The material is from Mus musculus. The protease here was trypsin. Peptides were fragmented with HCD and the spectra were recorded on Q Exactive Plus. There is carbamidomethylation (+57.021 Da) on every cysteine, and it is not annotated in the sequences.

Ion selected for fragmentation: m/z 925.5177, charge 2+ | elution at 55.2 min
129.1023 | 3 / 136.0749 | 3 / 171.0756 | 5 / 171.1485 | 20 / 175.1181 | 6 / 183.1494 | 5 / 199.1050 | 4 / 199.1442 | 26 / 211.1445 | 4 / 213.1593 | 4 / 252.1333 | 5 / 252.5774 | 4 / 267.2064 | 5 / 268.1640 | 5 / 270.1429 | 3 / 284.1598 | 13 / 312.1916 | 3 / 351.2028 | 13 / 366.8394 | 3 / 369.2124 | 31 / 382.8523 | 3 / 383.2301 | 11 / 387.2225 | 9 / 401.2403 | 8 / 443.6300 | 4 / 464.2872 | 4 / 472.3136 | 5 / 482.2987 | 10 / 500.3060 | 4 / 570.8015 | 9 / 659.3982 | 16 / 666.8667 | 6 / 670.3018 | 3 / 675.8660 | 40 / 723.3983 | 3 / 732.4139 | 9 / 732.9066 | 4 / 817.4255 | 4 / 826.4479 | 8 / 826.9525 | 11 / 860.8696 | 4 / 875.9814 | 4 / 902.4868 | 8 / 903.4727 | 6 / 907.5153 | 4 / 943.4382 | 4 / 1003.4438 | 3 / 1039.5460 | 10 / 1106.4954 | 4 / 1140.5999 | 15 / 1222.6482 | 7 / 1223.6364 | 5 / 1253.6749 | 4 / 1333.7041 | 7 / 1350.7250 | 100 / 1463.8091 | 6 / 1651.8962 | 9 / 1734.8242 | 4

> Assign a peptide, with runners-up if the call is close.
VVSTLPITHQDWLRGK (0.99)

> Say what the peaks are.
| m/z | ion |
|---|---|
| 1350.7250 | y11 |
| 675.8660 | y11(2+) |
| 369.2124 | b4-H2O |
| 199.1442 | b2 |
| 171.1485 | a2 |
| 659.3982 | y5 |
| 1140.5999 | y9 |
| 826.9525 | y14(2+)+i |
| 482.2987 | b5-H2O |
| 1039.5460 | y8 |
| 570.8015 | y9(2+) |
| 732.4139 | y12(2+) |
| 1651.8962 | y14 |
| 387.2225 | b4 |
| 826.4479 | y14(2+) |
| 401.2403 | internal-VSTL |
| 902.4868 | y7 |
| 1333.7041 | y11-NH3 |
| 666.8667 | y11-H2O(2+) |
| 1463.8091 | y12 |
| 183.1494 | internal-LP-CO |
| 268.1640 | b3-H2O |
| 472.3136 | a5 |
| 875.9814 | y15(2+) |
| 1253.6749 | y10 |
| 500.3060 | b5 |
| 211.1445 | internal-LP |
| 129.1023 | y1-H2O |
| 723.3983 | y12-H2O(2+) |
| 312.1916 | internal-TLP |

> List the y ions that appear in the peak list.
y5, y7, y8, y9, y10, y11, y12, y14 and y15.

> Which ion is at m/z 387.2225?
The m/z 387.2225 peak is b4, meaning the first 4 residues (VVST), charge 1+.

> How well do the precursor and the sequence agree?
The calculated m/z comes out at 925.5178, for an error of -0.1 ppm.

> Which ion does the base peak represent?
The signal at m/z 1350.7250 is annotated y11: the last 11 residues (PITHQDWLRGK), charge 1+.